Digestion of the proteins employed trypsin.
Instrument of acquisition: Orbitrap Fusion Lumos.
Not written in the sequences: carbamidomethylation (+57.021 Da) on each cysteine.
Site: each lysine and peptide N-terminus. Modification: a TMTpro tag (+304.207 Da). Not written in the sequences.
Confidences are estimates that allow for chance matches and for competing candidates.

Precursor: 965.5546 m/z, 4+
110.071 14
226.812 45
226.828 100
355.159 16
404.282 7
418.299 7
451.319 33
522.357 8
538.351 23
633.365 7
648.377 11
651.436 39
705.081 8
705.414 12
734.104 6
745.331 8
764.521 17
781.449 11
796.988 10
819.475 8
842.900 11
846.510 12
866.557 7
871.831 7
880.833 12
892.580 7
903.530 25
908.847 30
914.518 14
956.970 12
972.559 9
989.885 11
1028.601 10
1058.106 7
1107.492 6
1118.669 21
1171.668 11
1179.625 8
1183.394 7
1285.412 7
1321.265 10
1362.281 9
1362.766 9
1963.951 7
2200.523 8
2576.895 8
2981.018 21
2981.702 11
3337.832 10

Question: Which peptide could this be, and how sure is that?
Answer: INEDGKLTLVNHLGIDLGETPEQILSK, 0.99

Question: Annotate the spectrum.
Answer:
y1	451.319
y2	538.351
y3	651.436
y4	764.521
y5	892.580
y7	1118.669
b1	418.299
b6^2	633.365
b9^2	796.988
b10^2	846.510
b11^2	903.530
b12^3	648.377
b13^2	1028.601
b14^3	705.081
b19^3	880.833
b20^3	914.518
b22^3	989.885
b20-H2O^2	1362.281
b20-NH3^2	1362.766
int PEQ	355.159
imm. H	110.071
b14^3+i	705.414

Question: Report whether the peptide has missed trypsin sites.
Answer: Count: 1. Location: after K6.

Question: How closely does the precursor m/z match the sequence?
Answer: Compared with the calculated m/z (965.5554), the error amounts to -0.8 ppm.